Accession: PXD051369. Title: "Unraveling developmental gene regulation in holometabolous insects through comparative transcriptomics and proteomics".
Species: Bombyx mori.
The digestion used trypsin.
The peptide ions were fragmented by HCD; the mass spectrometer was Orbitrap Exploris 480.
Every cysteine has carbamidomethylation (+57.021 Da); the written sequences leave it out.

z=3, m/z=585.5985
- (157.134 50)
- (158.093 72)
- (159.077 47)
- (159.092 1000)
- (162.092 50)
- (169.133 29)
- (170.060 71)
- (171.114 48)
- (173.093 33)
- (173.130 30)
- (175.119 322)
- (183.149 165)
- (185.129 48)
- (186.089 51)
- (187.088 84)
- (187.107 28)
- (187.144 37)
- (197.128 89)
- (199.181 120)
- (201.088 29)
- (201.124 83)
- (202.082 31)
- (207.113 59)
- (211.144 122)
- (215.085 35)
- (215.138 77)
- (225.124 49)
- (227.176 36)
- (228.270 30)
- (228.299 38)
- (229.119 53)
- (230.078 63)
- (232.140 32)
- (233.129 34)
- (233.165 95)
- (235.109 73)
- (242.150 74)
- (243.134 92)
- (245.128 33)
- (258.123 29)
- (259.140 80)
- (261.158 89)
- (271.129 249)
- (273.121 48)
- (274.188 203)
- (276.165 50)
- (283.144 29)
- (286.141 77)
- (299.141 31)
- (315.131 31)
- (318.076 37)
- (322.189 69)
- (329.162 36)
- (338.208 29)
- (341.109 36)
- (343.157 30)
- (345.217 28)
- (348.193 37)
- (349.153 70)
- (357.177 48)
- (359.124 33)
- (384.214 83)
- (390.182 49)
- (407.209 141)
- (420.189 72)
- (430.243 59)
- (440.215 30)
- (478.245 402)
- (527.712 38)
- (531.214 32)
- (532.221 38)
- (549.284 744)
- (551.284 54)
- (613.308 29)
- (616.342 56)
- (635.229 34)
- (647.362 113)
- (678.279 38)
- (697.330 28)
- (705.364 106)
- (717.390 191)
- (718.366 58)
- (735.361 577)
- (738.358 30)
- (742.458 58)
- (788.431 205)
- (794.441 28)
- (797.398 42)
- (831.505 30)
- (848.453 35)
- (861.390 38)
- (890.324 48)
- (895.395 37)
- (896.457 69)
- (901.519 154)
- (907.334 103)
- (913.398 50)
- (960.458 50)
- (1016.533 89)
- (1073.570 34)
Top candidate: FSNAEENDLWAAMTR (99%)
Modifications: none | Calculated mass: 1753.7730 Da | Mass error: +0.4 ppm | Intensity explained: 51% | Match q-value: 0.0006 | Neutral mass: 1753.774 Da
Fragment assignments: y1 +R = 175.119, y2 +T = 276.165, y3 +M = 407.209, y4 +A = 478.245, y5 +A = 549.284, y6 +W = 735.361, y7 +L = 848.453, b2 +FS = 235.109, b3 +N = 349.153, b4 +A = 420.189, b6 +EE = 678.279, b8 +ND = 907.334, y1-NH3 = 158.093, y2-NH3 = 259.140, y3-NH3 = 390.182, b5-H2O = 531.214, b8-NH3 = 890.324, a2 = 207.113, internal-AE-CO = 173.093, internal-NA = 186.089, internal-AE = 201.088, internal-DL-CO = 201.124, internal-SN = 202.082, internal-DL = 229.119, internal-ND = 230.078, internal-WA = 258.123, internal-SNA = 273.121, internal-NAE = 315.131, internal-WAA = 329.162, internal-END-H2O = 341.109, internal-END = 359.124, imm. W = 159.092